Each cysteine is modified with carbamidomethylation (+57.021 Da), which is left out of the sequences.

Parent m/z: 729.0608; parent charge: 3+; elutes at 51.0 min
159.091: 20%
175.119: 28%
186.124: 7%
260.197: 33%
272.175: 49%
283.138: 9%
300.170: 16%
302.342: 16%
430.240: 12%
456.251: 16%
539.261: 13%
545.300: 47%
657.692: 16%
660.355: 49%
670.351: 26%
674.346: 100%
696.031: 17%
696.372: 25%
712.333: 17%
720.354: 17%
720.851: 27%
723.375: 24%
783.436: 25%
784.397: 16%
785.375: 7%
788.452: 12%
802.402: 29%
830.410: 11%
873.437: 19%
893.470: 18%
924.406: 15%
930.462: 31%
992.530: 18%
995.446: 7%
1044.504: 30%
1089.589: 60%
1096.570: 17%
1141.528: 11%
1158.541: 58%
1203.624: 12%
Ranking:
1. VDGKGNVIQANPGFKPSSEIK - near certain
Modified residues: none | Formula: C96H157N27O31 | Bond coverage: 12 of 20 | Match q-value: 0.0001
Ion assignments: [(260.197, "y2+"), (283.138, "internal-ANP"), (456.251, "b9++"), (545.300, "y10++"), (657.692, "y19+++"), (660.355, "y6+"), (670.351, "b7+"), (696.031, "y20+++"), (723.375, "parent-NH3+++"), (783.436, "b8+"), (788.452, "y7+"), (893.470, "y17++"), (992.530, "y9+"), (1089.589, "y10+"), (1096.570, "b11+"), (1203.624, "y11+")]

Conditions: The enzyme used for digestion was trypsin.